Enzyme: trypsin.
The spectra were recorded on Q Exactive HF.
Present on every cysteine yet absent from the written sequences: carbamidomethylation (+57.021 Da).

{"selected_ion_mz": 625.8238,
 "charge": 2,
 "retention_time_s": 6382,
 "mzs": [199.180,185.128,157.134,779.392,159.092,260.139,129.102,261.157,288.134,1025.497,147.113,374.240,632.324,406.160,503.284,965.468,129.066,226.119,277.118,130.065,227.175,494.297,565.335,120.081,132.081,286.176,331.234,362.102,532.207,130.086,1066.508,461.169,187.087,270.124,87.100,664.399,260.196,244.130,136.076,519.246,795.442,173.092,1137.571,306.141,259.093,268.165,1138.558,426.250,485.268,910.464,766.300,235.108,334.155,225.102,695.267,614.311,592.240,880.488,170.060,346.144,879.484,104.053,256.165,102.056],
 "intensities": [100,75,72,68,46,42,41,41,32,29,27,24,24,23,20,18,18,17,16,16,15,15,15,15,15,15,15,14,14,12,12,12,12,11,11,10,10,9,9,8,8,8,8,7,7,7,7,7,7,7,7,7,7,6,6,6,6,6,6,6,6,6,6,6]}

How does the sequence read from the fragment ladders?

A precursor at m/z 625.8238 with charge 2+ means a neutral mass of 1249.633 Da.

The y ions, taken from the C-terminus, build up from water plus a proton (19.018):
y1 147.113: +128.095 = K
y2 261.157: +114.044 = N
y3 374.240: +113.083 = L/I
y4 503.284: +129.044 = E
y5 632.324: +129.040 = E
y6 779.392: +147.068 = F
y7 965.468: +186.076 = W
y8 1066.508: +101.040 = T
MH+ exceeds the last y ion by 184.13, corresponding to a gap that may be A + L/I (this step gives no order)

Starting from a proton (1.007), the b series reads from the N-terminus:
b2 185.128: +184.121 = a gap that may be A + L/I (this step gives no order)
b3 286.176: +101.048 = T

That gives [184.121]TWFEELNK; these steps do not settle the rest. Mass does not tell L from I, so L stands for either.

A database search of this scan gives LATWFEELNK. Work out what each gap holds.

184.121 Da is LA, whose residues add up to 184.121.
The peptide's calculated mass is 1249.634 Da.

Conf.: near certain, 99%
Annotated peaks: 102.056: E immonium, 120.081: F immonium, 129.102: y(1)-H2O, 130.086: y(1)-NH3, 147.113: y(1), 157.134: a(2), 159.092: W immonium, 173.092: internal AT, 185.128: b(2), 244.130: y(2)-NH3, 259.093: internal EE, 260.139: internal TW-CO, 261.157: y(2), 268.165: b(3)-H2O, 270.124: internal TW-H2O, 277.118: internal FE, 286.176: b(3), 288.134: internal TW, 334.155: internal WF, 374.240: y(3), 406.160: internal FEE, 485.268: y(4)-H2O, 503.284: y(4), 519.246: internal FEEL, 592.240: internal WFEE, 614.311: y(5)-H2O, 632.324: y(5), 779.392: y(6), 965.468: y(7), 1066.508: y(8), 1137.571: y(9)
Looks chimeric with: LIDDMVAYALK [z=2] - 227.175: b(2), 260.196: y(2), 331.234: y(3), 494.297: y(4), 565.335: y(5), 664.399: y(6), 795.442: y(7), 910.464: y(8), 1025.497: y(9)